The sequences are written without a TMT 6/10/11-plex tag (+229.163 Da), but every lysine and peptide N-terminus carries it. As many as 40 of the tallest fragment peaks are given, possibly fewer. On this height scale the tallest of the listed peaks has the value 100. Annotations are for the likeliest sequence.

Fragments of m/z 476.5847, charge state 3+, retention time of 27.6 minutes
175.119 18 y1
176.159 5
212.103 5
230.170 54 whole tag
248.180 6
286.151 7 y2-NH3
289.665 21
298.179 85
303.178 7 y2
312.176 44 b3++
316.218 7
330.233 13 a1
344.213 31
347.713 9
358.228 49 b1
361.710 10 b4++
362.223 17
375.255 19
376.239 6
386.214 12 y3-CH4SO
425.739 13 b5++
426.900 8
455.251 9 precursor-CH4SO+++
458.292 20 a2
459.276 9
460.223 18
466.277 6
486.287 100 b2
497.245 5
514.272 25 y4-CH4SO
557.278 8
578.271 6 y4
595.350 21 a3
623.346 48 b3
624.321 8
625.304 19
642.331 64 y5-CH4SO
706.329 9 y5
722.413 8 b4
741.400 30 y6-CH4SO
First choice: QQHVQQM(ox)QR
Estimated probability: 99%
Competing matches: none close
Mods: oxidation on M7; Precursor mass error: +1.4 ppm; Bond coverage: 7 of 8; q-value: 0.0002; Protein: SD22308p (anon-EST:Posey262, Q9VZ66); Observed mass: 1426.732 Da; Order not fixed by the main ion series: Q6-M7

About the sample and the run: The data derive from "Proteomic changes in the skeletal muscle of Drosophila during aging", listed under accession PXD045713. The sample was taken from Drosophila melanogaster. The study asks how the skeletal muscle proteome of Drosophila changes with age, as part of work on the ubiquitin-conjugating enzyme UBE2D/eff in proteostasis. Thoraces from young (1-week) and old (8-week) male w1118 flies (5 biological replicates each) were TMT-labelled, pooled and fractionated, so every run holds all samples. Digest: trypsin. Acquisition details: instrument Orbitrap Fusion, fragmentation HCD.